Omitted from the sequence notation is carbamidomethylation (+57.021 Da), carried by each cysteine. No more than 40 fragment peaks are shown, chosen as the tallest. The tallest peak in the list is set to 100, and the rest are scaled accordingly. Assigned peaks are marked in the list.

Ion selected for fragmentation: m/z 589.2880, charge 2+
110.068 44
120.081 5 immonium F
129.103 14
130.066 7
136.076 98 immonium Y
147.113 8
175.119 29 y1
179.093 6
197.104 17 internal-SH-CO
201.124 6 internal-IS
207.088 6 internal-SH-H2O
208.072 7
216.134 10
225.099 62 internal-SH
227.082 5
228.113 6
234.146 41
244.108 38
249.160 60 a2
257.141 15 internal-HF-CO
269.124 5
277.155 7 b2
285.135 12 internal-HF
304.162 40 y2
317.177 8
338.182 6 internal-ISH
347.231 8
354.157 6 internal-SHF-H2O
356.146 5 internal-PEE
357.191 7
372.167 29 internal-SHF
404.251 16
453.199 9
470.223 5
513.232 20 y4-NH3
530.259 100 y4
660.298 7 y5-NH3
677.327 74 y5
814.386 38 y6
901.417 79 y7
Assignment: YISHFPEER, near certain
PTMs: none; Chemical formula: C54H76N14O16; Calculated mass: 1176.5564 Da; Matched intensity: 75%; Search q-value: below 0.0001; Residues whose order the peaks leave open: Y1-I2, P6-E7

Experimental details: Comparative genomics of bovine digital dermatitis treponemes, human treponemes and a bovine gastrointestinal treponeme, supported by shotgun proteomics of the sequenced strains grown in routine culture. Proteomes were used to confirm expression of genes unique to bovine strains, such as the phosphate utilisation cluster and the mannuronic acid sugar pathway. Protein cleavage by trypsin. Data acquired on Q Exactive.